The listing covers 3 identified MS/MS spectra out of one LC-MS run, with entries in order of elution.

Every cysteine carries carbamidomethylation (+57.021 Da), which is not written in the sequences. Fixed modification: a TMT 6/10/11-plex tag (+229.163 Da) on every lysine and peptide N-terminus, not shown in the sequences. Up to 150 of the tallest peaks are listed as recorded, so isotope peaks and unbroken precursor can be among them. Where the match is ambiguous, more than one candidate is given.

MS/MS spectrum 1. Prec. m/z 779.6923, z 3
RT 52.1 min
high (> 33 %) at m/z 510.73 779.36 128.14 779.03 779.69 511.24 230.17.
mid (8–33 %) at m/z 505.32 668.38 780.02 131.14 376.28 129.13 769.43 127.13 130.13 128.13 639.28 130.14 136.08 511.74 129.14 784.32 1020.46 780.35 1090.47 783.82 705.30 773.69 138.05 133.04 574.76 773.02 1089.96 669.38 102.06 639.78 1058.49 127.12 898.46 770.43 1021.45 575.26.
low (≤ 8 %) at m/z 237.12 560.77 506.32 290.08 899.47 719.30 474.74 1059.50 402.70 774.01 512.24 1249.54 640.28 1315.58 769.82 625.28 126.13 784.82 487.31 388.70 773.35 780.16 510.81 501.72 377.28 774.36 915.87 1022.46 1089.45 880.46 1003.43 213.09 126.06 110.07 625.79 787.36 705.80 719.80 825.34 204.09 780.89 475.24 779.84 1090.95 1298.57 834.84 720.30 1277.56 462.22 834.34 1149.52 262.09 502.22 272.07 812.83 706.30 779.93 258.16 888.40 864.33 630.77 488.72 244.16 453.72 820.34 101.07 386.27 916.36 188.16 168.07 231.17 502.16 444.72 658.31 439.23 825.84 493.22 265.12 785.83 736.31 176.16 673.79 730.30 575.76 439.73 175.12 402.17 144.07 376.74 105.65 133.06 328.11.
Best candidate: RECETDQECETYEK at M+2 - 0.99
Matched intensity: 82%
Backbone bonds with an ion: 11 of 13
Peak identities: 101.07 Q immonium, 102.06 E immonium, 126.13 reporter, 127.12 reporter, 127.13 reporter, 128.13 reporter, 128.14 reporter, 129.13 reporter, 129.14 reporter, 130.13 reporter, 130.14 reporter, 131.14 reporter, 133.04 C(cam) immonium, 136.08 Y immonium, 230.17 cleaved tag, 231.17 cleaved tag iso1, 237.12 internal TY-CO, 244.16 y2-H2O(2+), 258.16 b2(2+), 262.09 internal EC-CO, 265.12 internal TY, 272.07 internal EC-H2O, 290.08 internal EC, 376.28 y1, 377.28 y1 iso1, 386.27 b1, 402.70 b4(2+), 444.72 b5-NH3(2+), 487.31 y2-H2O, 501.72 b6-H2O(2+), 502.22 b6-H2O(2+) iso1, 505.32 y2, 506.32 y2 iso1, 510.73 b6(2+), 511.24 b6(2+) iso1, 511.74 b6(2+) iso2, 512.24 b6(2+) iso3, 574.76 b7(2+), 575.26 b7(2+) iso1, 575.76 b7(2+) iso2, 630.77 b8-NH3(2+), 639.28 b8(2+), 639.78 b8(2+) iso1, 640.28 b8(2+) iso2, 658.31 y8(2+), 668.38 y3, 669.38 y3 iso1, 719.30 b9(2+), 719.80 b9(2+) iso1, 720.30 b9(2+) iso2, 769.43 y4, 770.43 y4 iso1, 773.02 precursor-H2O(3+), 773.35 precursor-H2O(3+) iso1, 773.69 precursor-H2O(3+) iso2, 779.03 precursor(3+), 779.36 precursor(3+) iso1, 779.69 precursor(3+) iso2, 780.02 precursor(3+) iso3, 783.82 b10(2+), 784.32 b10(2+) iso1, 784.82 b10(2+) iso2, 787.36 b4-NH3, 825.34 b11-H2O(2+), 825.84 b11-H2O(2+) iso1, 834.34 b11(2+), 834.84 b11(2+) iso1, 880.46 y5-H2O, 888.40 b5-NH3, 898.46 y5, 899.47 y5 iso1, 915.87 b12(2+), 1003.43 b6-NH3, 1020.46 b6, 1058.49 y6, 1059.50 y6 iso1, 1277.56 b8, 1298.57 y8-NH3, 1315.58 y8

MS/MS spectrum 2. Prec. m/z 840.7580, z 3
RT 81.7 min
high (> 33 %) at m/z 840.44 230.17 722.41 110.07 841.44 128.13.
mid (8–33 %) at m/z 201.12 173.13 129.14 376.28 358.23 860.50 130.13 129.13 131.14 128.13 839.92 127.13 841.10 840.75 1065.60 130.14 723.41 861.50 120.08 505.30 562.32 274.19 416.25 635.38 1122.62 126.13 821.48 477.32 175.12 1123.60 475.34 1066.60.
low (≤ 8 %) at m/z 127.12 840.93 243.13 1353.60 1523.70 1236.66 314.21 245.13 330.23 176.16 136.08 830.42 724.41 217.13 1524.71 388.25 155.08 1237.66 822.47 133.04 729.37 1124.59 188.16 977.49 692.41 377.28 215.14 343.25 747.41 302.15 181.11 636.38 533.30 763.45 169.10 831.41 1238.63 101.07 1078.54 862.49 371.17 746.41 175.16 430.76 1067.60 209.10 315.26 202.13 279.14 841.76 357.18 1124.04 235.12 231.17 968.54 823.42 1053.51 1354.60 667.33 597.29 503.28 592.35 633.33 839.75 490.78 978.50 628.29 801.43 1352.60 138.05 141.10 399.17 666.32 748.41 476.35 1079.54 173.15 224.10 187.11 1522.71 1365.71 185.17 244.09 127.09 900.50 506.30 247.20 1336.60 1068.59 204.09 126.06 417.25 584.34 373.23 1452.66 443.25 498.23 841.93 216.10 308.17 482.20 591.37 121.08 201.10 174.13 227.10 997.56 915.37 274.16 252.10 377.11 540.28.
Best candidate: WPSETFTCN[Deamidated]VAHPATNTK - 0.98
Matched intensity: 41%
Backbone bonds with an ion: 14 of 17
Peak identities: 110.07 H immonium, 120.08 F immonium, 121.08 F immonium iso1, 126.13 reporter, 127.12 reporter, 127.13 reporter, 128.13 reporter, 128.13 reporter, 129.13 reporter, 129.14 reporter, 130.13 reporter, 130.14 reporter, 131.14 reporter, 133.04 C(cam) immonium, 230.17 cleaved tag, 231.17 cleaved tag iso1, 308.17 internal VAH, 373.23 y5-H2O(2+), 376.28 y1, 377.11 internal TCN[Deamidated], 377.28 y1 iso1, 388.25 a1, 416.25 b1, 417.25 b1 iso1, 430.76 y6(2+), 477.32 y2, 584.34 y9(2+), 591.37 y3, 633.33 y10-NH3(2+), 692.41 y4, 729.37 b4, 746.41 y5-NH3, 763.45 y5, 830.42 b5, 840.75 precursor(3+), 860.50 y6, 977.49 b6, 978.50 b6 iso1, 997.56 y7, 1068.59 y8, 1078.54 b7, 1079.54 b7 iso1, 1353.60 b9, 1354.60 b9 iso1, 1452.66 b10, 1523.70 b11, 1524.71 b11 iso1

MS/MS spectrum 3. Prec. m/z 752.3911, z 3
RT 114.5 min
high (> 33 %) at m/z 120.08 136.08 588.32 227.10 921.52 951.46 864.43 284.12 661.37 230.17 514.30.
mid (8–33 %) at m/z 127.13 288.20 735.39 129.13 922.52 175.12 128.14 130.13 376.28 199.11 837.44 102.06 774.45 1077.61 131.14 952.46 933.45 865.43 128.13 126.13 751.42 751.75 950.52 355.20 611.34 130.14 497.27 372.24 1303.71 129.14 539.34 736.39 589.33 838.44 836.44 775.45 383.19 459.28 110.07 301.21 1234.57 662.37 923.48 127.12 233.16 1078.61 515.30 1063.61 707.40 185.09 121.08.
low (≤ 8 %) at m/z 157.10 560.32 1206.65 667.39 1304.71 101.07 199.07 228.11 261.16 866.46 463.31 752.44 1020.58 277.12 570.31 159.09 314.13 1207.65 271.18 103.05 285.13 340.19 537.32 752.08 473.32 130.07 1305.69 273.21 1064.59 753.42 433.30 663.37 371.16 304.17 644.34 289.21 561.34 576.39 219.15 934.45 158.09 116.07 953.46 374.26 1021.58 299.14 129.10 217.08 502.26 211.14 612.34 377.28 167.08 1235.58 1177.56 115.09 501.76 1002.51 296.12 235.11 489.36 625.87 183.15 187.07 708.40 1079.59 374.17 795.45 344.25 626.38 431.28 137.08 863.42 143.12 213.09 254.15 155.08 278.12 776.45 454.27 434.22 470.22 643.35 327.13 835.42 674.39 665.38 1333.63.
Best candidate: AASEFESPEGVFLFPELR at M+1 - 0.99
Matched intensity: 76%
Backbone bonds with an ion: 16 of 17
Peak identities: 102.06 E immonium, 120.08 F immonium, 121.08 F immonium iso1, 126.13 reporter, 127.12 reporter, 127.13 reporter, 128.13 reporter, 128.14 reporter, 129.10 internal GV-CO, 129.13 reporter, 129.14 reporter, 130.13 reporter, 130.14 reporter, 131.14 reporter, 157.10 internal GV, 158.09 y1-NH3, 167.08 internal SP-H2O, 175.12 y1, 185.09 internal SP, 187.07 internal EG, 199.07 internal SE-H2O, 199.11 internal PE-CO, 217.08 internal SE, 227.10 internal PE, 228.11 internal PE iso1, 230.17 cleaved tag, 233.16 internal FL-CO, 261.16 internal FL, 271.18 y2-NH3, 273.21 a1, 277.12 internal EF, 284.12 internal PEG, 285.13 internal PEG iso1, 288.20 y2, 289.21 y2 iso1, 296.12 internal ESP-H2O, 301.21 b1, 304.17 internal GVF, 314.13 internal ESP, 340.19 internal PEL, 344.25 a2, 371.16 internal SPEG, 372.24 b2, 374.17 internal FPE, 383.19 internal PEGV, 431.28 a3, 459.28 b3, 497.27 y4-NH3, 514.30 y4, 515.30 y4 iso1, 570.31 b4-H2O, 588.32 b4, 589.33 b4 iso1, 643.35 internal PEGVFL, 644.34 y5-NH3, 661.37 y5, 662.37 y5 iso1, 735.39 b5, 736.39 b5 iso1, 774.45 y6, 775.45 y6 iso1, 776.45 y6 iso2, 836.44 a6, 837.44 a6 iso1, 838.44 a6 iso2, 864.43 b6, 865.43 b6 iso1, 921.52 y7, 922.52 y7 iso1, 933.45 b7-H2O, 934.45 b7-H2O iso1, 951.46 b7, 952.46 b7 iso1, 953.46 b7 iso2, 1020.58 y8, 1021.58 y8 iso1, 1077.61 y9, 1078.61 y9 iso1, 1177.56 b9, 1206.65 y10, 1207.65 y10 iso1, 1234.57 b10, 1235.58 b10 iso1, 1303.71 y11, 1304.71 y11 iso1

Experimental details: The sample originates from Canis lupus familiaris. Cerebrospinal fluid proteomes of healthy dogs, dogs with idiopathic epilepsy with or without antiepileptic medication, and dogs with seizures due to structural brain abnormalities were compared. Individual samples were TMT-labelled and multiplexed with a pooled internal standard. The sample: material: cerebrospinal fluid. The peptides come from proteins digested with trypsin. The measurements were made on Q Exactive Plus.